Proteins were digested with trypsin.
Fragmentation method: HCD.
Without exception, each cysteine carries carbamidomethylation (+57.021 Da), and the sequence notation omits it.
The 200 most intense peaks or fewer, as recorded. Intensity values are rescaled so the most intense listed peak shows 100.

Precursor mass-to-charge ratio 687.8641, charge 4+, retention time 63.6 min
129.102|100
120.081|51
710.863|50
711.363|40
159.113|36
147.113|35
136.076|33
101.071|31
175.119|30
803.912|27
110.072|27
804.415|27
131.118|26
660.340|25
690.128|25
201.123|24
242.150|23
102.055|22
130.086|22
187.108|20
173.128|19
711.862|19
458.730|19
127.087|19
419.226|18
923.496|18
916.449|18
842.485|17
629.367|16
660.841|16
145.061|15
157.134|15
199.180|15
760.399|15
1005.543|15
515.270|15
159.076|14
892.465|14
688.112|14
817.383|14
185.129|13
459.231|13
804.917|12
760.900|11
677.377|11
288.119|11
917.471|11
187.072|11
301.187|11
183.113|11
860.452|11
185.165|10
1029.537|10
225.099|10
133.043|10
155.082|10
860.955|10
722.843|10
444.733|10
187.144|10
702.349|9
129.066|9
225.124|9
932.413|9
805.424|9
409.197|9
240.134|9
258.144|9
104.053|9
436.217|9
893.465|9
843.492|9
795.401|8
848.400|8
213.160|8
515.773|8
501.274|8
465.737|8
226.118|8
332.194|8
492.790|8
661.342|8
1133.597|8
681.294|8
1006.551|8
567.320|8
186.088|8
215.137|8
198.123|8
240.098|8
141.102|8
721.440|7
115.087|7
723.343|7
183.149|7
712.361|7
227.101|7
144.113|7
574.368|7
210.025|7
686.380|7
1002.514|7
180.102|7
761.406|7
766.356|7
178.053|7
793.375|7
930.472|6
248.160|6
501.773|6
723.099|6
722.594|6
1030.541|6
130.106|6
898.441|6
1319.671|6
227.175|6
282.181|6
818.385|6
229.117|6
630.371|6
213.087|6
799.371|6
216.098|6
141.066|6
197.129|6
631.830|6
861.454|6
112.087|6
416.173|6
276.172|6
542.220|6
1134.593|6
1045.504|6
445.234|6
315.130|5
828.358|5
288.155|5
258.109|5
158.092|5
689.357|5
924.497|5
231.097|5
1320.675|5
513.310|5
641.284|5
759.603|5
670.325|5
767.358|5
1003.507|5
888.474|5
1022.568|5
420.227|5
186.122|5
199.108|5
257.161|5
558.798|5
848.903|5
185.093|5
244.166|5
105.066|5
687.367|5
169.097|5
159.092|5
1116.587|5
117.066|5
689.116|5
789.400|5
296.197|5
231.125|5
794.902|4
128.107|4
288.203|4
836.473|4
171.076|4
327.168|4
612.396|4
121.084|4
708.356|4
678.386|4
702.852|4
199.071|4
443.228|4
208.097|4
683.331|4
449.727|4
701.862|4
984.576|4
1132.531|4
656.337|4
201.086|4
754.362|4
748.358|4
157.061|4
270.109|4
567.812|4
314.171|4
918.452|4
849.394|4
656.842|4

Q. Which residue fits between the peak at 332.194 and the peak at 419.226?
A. A gap of 87.032 fits serine (S), residue mass 87.032.

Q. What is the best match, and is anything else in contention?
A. FKHSSTEVLLSVTGEQYGRPISGQK
Estimated probability: 0.99

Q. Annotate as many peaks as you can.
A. immonium Q 101.071, immonium E 102.055, immonium H 110.072, immonium R-NH3 112.087, immonium F 120.081, immonium F isotope 121.084, y1-H2O 129.102, y1-NH3 130.086, y1-H2O isotope 130.106, immonium Y 136.076, y1 147.113, y2-H2O 257.161, y2-NH3 258.144, internal TGE-H2O 270.109, b2 276.172, internal TGE 288.119, internal SVT 288.155, internal GEQ 315.130, y3 332.194, b7++ 409.197, y4 419.226, y4 isotope 420.227, b8-H2O++ 449.727, b8++ 458.730, b8++ isotope 459.231, b9++ 515.270, b9++ isotope 515.773, y10-NH3++ 558.798, y6 629.367, y6 isotope 630.371, y11++ 631.830, y12++ 660.340, y12++ isotope 660.841, y12++ 2nd isotope 661.342, b6-H2O 670.325, y13-H2O++ 701.862, y13-NH3++ 702.349, y13-NH3++ isotope 702.852, y13++ 710.863, y13++ isotope 711.363, y13++ 2nd isotope 711.862, y13++ 3rd isotope 712.361, y14++ 760.399, y14++ isotope 760.900, y14++ 2nd isotope 761.406, y15-H2O++ 794.902, y15-NH3++ 795.401, b7-H2O 799.371, y15++ 803.912, y15++ isotope 804.415, y15++ 2nd isotope 804.917, y15++ 3rd isotope 805.424, b7 817.383, b7 isotope 818.385, y8 842.485, y8 isotope 843.492, y16++ 860.452, y16++ isotope 860.955, y16++ 2nd isotope 861.454, b8-H2O 898.441, b8 916.449, y9 1005.543, y9 isotope 1006.551, b9 1029.537, b9 isotope 1030.541, y10-NH3 1116.587, y10 1133.597, y10 isotope 1134.593, y12 1319.671, y12 isotope 1320.675

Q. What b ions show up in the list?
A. b2, b7, b8 and b9.

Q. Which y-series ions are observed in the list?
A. y1, y3, y4, y6, y8, y9, y10, y11, y12, y13, y14, y15 and y16.

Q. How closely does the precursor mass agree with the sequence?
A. The mass error is +1.1 ppm, as the calculated m/z is 687.8633.

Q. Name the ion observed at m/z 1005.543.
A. m/z 1005.543 is assigned as y9, that is, the last 9 residues (YGRPISGQK), charge 1+.